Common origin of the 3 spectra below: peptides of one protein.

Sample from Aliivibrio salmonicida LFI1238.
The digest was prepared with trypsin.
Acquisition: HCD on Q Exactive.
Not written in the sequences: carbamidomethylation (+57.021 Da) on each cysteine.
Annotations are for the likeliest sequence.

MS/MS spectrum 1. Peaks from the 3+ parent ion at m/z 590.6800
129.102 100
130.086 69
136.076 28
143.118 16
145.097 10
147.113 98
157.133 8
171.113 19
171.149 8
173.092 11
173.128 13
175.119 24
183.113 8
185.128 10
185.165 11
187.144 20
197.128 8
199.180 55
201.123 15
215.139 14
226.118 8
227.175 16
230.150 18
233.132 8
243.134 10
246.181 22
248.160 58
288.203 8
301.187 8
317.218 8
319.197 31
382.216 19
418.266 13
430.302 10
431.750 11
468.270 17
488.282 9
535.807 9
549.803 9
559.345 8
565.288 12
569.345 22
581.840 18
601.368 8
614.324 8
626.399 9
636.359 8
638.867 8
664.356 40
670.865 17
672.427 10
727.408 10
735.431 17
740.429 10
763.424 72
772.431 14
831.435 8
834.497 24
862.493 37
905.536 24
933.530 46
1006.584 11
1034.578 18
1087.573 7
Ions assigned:
- y1+, 147.113
- y2+, 246.181
- y3+, 317.218
- y4+, 430.302
- y5+, 559.345
- y6+, 672.427
- y13++, 772.431
- b2+, 227.175
- b5+, 626.399
- b9++, 549.803
- b11++, 670.865
- b12++, 727.408
- y1-H2O+, 129.102
- y1-NH3+, 130.086
- y13-CH4SO++, 740.429
- y13-H2O++, 763.424
- a2+, 199.180
- p-CH4SO+++, 569.345
Likeliest peptide: LIDRKPEM(ox)VIELAVK
Confidence in the match: 0.99
Probably co-isolated: RGFGFVVVATK (2+, m/z 590.85): y2+ 248.160, y3+ 319.197, y4+ 418.266, b5+ 565.288, b6+ 664.356, b8+ 862.493, b9+ 933.530, b10+ 1034.578

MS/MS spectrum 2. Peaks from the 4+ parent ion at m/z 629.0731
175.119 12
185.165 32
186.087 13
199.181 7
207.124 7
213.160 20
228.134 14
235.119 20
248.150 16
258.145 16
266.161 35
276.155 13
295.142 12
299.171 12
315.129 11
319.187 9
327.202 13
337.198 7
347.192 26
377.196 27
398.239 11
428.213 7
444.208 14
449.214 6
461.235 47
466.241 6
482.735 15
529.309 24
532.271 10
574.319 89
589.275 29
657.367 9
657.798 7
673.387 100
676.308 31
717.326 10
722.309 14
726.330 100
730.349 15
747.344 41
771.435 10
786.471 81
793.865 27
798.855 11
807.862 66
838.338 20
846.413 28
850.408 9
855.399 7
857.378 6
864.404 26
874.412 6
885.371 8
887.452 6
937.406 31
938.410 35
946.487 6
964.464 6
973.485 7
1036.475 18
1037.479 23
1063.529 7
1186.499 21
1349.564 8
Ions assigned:
- y2+, 276.155
- y3+, 347.192
- y4+, 461.235
- y5+, 574.319
- y6+, 673.387
- y7+, 786.471
- b2+, 266.161
- b3+, 337.198
- b4+, 466.241
- b6+, 730.349
- b8+, 964.464
- b8++, 482.735
- b9+, 1063.529
- b9++, 532.271
- b13++, 726.330
- b14++, 807.862
- b15++, 864.404
- y2-H2O+, 258.145
- y4-NH3+, 444.208
- b2-H2O+, 248.150
- b3-H2O+, 319.187
- b4-NH3+, 449.214
- b13-H2O++, 717.326
- b14-H2O++, 798.855
- b15-H2O++, 855.399
- internal IV-CO, 185.165
- internal NA, 186.087
- internal PH-CO, 207.124
- internal IV, 213.160
- internal IN, 228.134
- internal PH, 235.119
- internal INA, 299.171
- internal NAE, 315.129
- internal VIN, 327.202
- internal VINA, 398.239
- internal INAE, 428.213
Likeliest peptide: HKAEYTPHVDTGDYIIVINAEK
Confidence in the match: 0.99

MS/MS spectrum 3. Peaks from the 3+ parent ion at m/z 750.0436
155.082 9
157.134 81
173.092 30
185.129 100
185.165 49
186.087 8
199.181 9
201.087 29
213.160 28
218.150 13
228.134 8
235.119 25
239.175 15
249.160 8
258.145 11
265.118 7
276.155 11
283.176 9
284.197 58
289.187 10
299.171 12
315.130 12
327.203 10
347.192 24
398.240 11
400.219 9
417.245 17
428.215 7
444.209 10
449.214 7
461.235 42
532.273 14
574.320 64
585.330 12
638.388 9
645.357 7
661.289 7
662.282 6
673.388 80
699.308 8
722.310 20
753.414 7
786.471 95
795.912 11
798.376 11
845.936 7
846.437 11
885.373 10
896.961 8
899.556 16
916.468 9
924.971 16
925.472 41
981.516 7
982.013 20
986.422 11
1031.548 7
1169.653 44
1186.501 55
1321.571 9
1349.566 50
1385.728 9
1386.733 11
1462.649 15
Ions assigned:
- y2+, 276.155
- y3+, 347.192
- y4+, 461.235
- y5+, 574.320
- y6+, 673.388
- y7+, 786.471
- y8+, 899.556
- b2+, 201.087
- b6+, 699.308
- b7+, 798.376
- b11+, 1186.501
- b12+, 1349.566
- b13+, 1462.649
- y2-H2O+, 258.145
- y4-NH3+, 444.209
- a2+, 173.092
- a12+, 1321.571
- internal INA, 299.171
- internal NAE, 315.130
- internal VIN, 327.203
- internal VINA, 398.240
- internal INAE, 428.215
- internal PHVD, 449.214
Likeliest peptide: AEYTPHVDTGDYIIVINAEK
Confidence in the match: 0.99
Probably co-isolated: AIVIGTTGFSEPGKELIDQAAK (3+, m/z 749.07): b2+ 185.129, y2+ 218.150, b3+ 284.197, y3+ 289.187, y4+ 417.245, y5+ 532.273, y6+ 645.357, y11+ 1169.653, y13+ 1385.728

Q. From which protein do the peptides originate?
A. Large ribosomal subunit protein uL13 (rplM, B6ELJ5).

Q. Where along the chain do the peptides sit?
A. HKAEYTPHVDTGDYIIVINAEK (40-61), AEYTPHVDTGDYIIVINAEK (42-61), LIDRKPEMVIELAVK (92-106).

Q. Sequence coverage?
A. Covered residues: 37/142 (26%).